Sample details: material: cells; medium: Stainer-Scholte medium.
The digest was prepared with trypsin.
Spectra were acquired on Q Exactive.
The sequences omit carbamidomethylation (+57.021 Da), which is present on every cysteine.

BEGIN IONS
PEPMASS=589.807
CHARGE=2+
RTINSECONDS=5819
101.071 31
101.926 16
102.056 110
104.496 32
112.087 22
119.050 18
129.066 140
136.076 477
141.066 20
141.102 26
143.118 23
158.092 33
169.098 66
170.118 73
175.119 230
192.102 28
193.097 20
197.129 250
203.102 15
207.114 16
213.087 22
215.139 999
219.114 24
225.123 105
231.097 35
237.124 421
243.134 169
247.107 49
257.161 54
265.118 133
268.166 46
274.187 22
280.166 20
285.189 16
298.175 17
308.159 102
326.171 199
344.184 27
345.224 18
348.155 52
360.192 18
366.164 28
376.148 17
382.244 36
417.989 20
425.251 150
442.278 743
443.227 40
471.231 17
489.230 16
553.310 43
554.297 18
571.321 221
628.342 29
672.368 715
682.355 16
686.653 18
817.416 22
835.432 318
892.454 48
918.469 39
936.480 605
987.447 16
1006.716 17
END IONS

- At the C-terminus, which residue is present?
  R (arginine).

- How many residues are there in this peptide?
  10 residues in total.

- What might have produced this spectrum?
  EITYTEPAVR, probability 0.99

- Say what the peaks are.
  a2: 215.14
y4: 442.28
y6: 672.37
y8: 936.48
Imm-Y: 136.08
int(TY-CO): 237.12
y7: 835.43
y1: 175.12
y5: 571.32
b3-H2O: 326.17
b2: 243.13
y4-NH3: 425.25
int(TY): 265.12
a1: 102.06
b2-H2O: 225.12
int(PA): 169.10
y2-NH3: 257.16
int(TYT-H2O): 348.16
int(TY-H2O): 247.11
int(PAV): 268.17
y5-H2O: 553.31
y8-H2O: 918.47
int(TE): 231.10
y1-NH3: 158.09
int(TYT): 366.16
b3: 344.18
int(PA-CO): 141.10
y7-H2O: 817.42
y2: 274.19
int(TE-H2O): 213.09
Imm-R-NH3: 112.09
y5-NH3: 554.30
y3: 345.22
b4-H2O: 489.23
int(TE-CO): 203.10

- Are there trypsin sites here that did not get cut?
  There are none.

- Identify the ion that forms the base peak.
  Peak m/z 215.139 -> a2: the first 2 residues (EI), charge 1+, minus CO.

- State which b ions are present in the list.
  b2 and b3.